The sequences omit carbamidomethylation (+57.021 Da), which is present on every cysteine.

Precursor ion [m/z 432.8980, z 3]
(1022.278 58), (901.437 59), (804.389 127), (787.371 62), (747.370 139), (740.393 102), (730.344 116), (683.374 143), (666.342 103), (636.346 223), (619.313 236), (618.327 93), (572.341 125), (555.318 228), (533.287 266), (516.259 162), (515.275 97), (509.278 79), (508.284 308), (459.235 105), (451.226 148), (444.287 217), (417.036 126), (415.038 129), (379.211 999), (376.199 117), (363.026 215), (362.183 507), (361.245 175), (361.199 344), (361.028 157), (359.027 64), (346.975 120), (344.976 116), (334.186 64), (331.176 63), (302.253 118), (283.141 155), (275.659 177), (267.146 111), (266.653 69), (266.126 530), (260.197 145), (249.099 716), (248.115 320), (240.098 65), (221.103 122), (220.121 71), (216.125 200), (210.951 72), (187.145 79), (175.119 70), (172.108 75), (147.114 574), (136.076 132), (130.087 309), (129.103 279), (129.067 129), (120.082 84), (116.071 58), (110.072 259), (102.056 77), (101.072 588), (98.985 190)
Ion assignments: 147.114 [y1], 260.197 [y2], 361.245 [y3], 508.284 [y4], 636.346 [y5], 266.126 [b2], 379.211 [b3], 533.287 [b5], 267.146 [b5^2], 331.176 [b6^2], 129.103 [y1-18], 130.087 [y1-17], 444.287 [y4-64], 572.341 [y5-64], 618.327 [y5-18], 619.313 [y5-17], 747.370 [y6-17], 804.389 [y7-17], 901.437 [y8-17], 451.226 [y8-17^2], 248.115 [b2-18], 249.099 [b2-17], 361.199 [b3-18], 362.183 [b3-17], 459.235 [b4-17], 515.275 [b5-18], 516.259 [b5-17], 101.072 [a1], 283.141 [int. PGQ], 110.072 [imm(H)]
First choice: QHLPGQQM(+15.99)TLK (secure, 99%)
Molecular formula: C55H93N17O17S | Calculated monoisotopic mass: 1295.6656 Da | Error: +5.1 ppm | Cleavages seen: 8 of 10 | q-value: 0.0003 | Protein: Complement C3 (C3, A0A9L0RG95) | Location: 646-656 | Taxon: Equus caballus | Observed mass: 1295.672 Da | Stretches of unproven order: Q1-H2, P4-G5

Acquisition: Species: Equus caballus. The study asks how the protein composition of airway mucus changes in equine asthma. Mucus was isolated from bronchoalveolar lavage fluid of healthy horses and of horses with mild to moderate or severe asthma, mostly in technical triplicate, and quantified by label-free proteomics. Recorded for this sample: material: airway mucus from bronchoalveolar lavage fluid; extract: Alcian Blue precipitated mucus pellet, FASP tryptic digest. The sample was digested using trypsin. Run on Q Exactive HF, fragmented with HCD.